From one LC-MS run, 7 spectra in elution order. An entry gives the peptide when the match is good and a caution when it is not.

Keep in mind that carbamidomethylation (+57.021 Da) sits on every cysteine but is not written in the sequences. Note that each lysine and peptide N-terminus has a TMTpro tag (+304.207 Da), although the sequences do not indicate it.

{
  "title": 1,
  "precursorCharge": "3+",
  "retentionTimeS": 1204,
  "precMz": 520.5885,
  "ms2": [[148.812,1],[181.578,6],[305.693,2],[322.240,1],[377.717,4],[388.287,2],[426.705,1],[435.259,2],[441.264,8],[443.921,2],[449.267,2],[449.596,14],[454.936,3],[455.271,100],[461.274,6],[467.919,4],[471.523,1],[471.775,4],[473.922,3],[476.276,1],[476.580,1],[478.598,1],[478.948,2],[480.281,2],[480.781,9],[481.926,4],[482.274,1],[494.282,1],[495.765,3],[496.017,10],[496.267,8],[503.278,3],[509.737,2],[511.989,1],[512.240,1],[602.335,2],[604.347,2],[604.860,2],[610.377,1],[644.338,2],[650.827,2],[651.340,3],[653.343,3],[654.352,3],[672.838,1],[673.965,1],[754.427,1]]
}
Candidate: SRHS(+79.97)PRLS(+79.97)R (prob. 55%); S(+79.97)RHSPRLS(+79.97)R (prob. 35%)
Same sequence; the site is what is uncertain.
Protein: Serine/arginine repetitive matrix protein 2 (Srrm2, Q8BTI8)
Interpreted peaks under the best match: 377.717 b4-H3PO4^2, 644.338 b8-H3PO4^2, 305.693 y5-H3PO4^2, 426.705 b4^2, 610.377 y5-H3PO4, 754.427 b4-H3PO4

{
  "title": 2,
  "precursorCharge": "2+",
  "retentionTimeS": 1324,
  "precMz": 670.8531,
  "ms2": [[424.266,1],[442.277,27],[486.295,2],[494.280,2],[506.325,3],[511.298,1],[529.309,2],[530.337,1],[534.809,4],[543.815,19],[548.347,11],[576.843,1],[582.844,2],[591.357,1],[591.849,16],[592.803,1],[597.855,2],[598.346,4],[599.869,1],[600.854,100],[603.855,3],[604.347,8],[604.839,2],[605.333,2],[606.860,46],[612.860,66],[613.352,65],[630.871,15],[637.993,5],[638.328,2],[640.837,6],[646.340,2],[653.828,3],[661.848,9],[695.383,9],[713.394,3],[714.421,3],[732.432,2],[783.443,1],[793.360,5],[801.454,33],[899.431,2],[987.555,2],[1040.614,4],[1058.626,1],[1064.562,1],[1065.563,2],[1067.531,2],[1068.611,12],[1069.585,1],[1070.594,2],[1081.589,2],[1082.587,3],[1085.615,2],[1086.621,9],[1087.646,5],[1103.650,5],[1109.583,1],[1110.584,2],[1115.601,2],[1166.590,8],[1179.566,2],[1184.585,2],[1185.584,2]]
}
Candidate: SRPSS(+79.97)PAVR (prob. 95%)
PTMs: phosphorylation on S5 | Elemental formula: C47[13C]7H95N16[15N]2O19P | Mass error: -1.3 ppm | Protein: Zinc finger Ran-binding domain-containing protein 2 (Zranb2, Q9R020)
Interpreted peaks: 801.454 b5-H3PO4, 442.277 y4, 1068.611 b8-H3PO4, 548.347 b2, 661.848 precursor-H2O^2, 695.383 y7-H3PO4, 1166.590 b8, 793.360 y7, 534.809 b8-H3PO4^2, 714.421 b4-H2O, 732.432 b4, 899.431 b5, 511.298 y5-H3PO4, 530.337 b2-H2O, 424.266 y4-H2O

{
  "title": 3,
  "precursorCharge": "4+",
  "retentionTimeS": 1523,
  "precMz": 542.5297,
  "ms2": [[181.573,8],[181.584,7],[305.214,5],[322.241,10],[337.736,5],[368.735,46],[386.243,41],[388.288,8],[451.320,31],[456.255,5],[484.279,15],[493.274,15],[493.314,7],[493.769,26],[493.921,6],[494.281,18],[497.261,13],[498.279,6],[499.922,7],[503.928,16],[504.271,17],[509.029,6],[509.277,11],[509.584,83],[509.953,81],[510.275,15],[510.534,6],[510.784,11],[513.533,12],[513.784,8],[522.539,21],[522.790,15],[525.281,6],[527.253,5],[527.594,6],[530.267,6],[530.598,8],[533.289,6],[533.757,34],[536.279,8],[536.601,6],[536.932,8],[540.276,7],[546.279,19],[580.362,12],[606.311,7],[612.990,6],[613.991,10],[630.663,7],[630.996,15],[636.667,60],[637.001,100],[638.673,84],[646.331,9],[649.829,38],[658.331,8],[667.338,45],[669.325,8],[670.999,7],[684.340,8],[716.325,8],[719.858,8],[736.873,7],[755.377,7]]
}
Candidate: VRAAS(+79.97)SESSGDREK (prob. 95%)
PTMs: phosphorylation on S5 | Elemental formula: C73[13C]14H150N23[15N]4O34P | Mass error: -1.4 ppm | Protein: Splicing factor 3B subunit 2 (Sf3b2, Q3UJB0)
Interpreted peaks: 368.735 y3^2, 667.338 b11-H3PO4^2, 386.243 b5-H3PO4^2, 649.829 y9^2, 451.320 y1, 494.281 b7-H3PO4^2, 580.362 y2, 684.340 y10-H3PO4^2, 716.325 b11^2, 719.858 y11-H3PO4^2, 755.377 y12-H3PO4^2, 606.311 y8^2, 498.279 y6^2, 305.214 tag ion

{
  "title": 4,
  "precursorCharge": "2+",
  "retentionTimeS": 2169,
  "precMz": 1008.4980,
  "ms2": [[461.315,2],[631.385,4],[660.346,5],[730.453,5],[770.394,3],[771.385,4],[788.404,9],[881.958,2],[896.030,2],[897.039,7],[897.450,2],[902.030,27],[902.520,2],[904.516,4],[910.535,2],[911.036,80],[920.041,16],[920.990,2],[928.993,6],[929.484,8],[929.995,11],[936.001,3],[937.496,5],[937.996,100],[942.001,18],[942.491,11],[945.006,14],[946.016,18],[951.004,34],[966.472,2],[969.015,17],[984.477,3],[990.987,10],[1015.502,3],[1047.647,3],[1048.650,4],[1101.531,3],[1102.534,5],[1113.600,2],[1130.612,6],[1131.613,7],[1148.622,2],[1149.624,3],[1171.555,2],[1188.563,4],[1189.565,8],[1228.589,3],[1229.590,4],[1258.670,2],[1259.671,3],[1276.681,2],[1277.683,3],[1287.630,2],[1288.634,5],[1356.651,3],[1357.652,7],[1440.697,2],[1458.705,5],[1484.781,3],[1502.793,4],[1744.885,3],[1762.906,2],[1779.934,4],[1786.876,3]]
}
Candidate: RTS(+79.97)VSSPEQPQPYR (prob. 60%); RT(+79.97)SVSSPEQPQPYR (prob. 25%)
Same sequence; the site is what is uncertain.
Interpreted peaks under the best match: 788.404 y6, 1131.613 b8-H3PO4 isotope, 1130.612 b8-H3PO4, 660.346 y5, 730.453 b4-H3PO4, 904.516 b6-H3PO4, 771.385 y6-NH3, 1188.563 y10, 1229.590 b8 isotope, 631.385 b3-H3PO4, 1356.651 b9, 1101.531 y9, 1228.589 b8, 984.477 b6-H2O, 1287.630 y11, 461.315 b1, 1258.670 b9-H3PO4, 897.450 b5-H2O

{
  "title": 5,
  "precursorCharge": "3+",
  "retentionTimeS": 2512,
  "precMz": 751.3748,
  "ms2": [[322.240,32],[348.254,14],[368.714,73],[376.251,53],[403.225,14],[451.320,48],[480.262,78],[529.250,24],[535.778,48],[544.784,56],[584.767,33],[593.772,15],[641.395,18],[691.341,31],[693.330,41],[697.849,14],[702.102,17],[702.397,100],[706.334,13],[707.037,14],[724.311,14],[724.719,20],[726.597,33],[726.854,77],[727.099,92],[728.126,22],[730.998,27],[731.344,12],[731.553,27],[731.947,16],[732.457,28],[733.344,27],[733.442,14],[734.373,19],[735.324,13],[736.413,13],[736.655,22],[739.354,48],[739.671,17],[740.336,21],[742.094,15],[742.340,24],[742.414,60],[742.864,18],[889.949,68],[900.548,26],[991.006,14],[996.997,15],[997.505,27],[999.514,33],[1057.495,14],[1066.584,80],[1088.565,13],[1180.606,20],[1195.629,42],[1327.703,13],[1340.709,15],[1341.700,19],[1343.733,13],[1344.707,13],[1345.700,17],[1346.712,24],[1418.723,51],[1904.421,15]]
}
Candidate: APPAAPAADEPGS(+79.97)PGGPPRR (prob. 90%)
PTMs: phosphorylation on S13 | Elemental formula: C88[13C]7H152N27[15N]2O32P | Mass error: -2.0 ppm | Protein: Isoform 2 of NHS-like protein 3 (Nhsl3, A2A7S8-2)
Interpreted peaks: 1066.584 b9, 480.262 y10-H3PO4^2, 368.714 y7^2, 889.949 y19-H3PO4^2, 544.784 y11-H3PO4^2, 376.251 b1, 1418.723 b13-H3PO4, 1195.629 b10, 584.767 y11-H2O^2, 529.250 y10^2, 641.395 b4, 593.772 y11^2, 403.225 y8-H3PO4^2, 1057.495 y10, 348.254 a1, 1088.565 y11-H3PO4

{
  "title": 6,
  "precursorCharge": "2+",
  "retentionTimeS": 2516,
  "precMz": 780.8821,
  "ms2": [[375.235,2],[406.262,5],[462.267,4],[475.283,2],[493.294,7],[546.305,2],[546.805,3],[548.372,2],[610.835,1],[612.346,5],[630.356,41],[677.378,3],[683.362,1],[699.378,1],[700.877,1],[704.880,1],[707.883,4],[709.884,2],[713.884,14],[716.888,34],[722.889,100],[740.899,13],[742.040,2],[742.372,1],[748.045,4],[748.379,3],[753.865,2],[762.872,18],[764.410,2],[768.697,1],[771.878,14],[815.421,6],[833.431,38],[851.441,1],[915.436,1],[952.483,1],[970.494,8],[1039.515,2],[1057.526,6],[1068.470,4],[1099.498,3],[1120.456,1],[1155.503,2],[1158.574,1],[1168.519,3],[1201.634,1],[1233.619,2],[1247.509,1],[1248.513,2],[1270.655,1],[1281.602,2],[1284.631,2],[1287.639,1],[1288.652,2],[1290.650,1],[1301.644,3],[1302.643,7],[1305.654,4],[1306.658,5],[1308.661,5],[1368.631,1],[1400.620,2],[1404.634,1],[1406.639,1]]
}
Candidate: TSPSSS(+79.97)PASLSR (prob. 99%)
PTMs: phosphorylation on S6 | Elemental formula: C55[13C]7H107N16[15N]2O26P | Mass error: -1.3 ppm | Protein: Choline-phosphate cytidylyltransferase A (Pcyt1a, P49586)
Interpreted peaks: 630.356 y6, 833.431 b6-H3PO4, 771.878 precursor-H2O^2, 970.494 y10-H3PO4, 493.294 b2, 1057.526 y11-H3PO4, 406.262 b1, 612.346 y6-H2O, 1068.470 y10, 462.267 y4, 677.378 b4, 1099.498 b8, 1168.519 b9-H2O, 475.283 b2-H2O, 375.235 y3, 1281.602 b10-H2O, 764.410 b5, 1155.503 y11, 699.378 y7-H3PO4, 1368.631 b11-H2O, 1201.634 b10-H3PO4

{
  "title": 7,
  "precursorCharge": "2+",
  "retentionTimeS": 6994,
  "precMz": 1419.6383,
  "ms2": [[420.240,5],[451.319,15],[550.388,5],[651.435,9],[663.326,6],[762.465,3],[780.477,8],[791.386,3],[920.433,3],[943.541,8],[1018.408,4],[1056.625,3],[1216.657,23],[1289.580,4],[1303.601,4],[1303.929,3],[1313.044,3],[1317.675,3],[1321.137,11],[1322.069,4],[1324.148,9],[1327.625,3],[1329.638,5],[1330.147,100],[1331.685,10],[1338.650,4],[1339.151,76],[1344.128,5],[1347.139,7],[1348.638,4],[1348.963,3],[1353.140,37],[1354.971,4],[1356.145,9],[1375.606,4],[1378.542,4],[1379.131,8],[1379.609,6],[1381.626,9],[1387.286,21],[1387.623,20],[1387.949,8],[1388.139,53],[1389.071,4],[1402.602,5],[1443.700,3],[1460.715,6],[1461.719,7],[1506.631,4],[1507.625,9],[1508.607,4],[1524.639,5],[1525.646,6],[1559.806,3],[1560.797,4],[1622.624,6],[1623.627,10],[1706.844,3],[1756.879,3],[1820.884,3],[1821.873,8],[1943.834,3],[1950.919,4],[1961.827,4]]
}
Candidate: DSSS(+79.97)QENM(+15.99)VEDCLYETVK (prob. 40%); DSS(+79.97)SQENM(+15.99)VEDCLYETVK (prob. 35%); DS(+79.97)SSQENM(+15.99)VEDCLYETVK (prob. 20%)
Same sequence; the site is what is uncertain.
Protein: Phosphoprotein associated with glycosphingolipid-enriched microdomains 1 (Pag1, Q3U1F9)
Interpreted peaks under the best match: 1216.657 y7, 451.319 y1, 1331.685 y8, 1623.627 b11 isotope, 651.435 y3, 943.541 y5, 780.477 y4, 1461.719 y9 isotope, 1622.624 b11, 663.326 b4-H3PO4, 1525.646 b11-H3PO4 isotope, 1460.715 y9, 1524.639 b11-H3PO4, 420.240 b1, 550.388 y2, 1018.408 b6, 1560.797 y10 isotope, 1378.542 b9, 1443.700 y9-NH3, 1706.844 y11, 791.386 b5-H3PO4, 1820.884 y12, 1756.879 y12-CH4SO, 1559.806 y10, 920.433 b6-H3PO4, 762.465 y4-H2O, 1056.625 y6

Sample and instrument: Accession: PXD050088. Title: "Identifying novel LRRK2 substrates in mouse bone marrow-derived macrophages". The material is from Mus musculus. The study asks how the Parkinson's disease-linked LRRK2 G2019S variant, and a kinase-dead D1994A mutant, change LRRK2 substrate phosphorylation in mouse bone marrow-derived macrophages after lysosomal damage. Wild-type and mutant macrophages, untreated or treated with LLOMe, were compared by TMTpro 16-plex proteomics and phosphoproteomics with four replicates per condition. Sample details: material: bone marrow-derived macrophages. Digestion of the proteins employed trypsin. The fragmentation method was CID, and the measurements were made on Orbitrap Eclipse.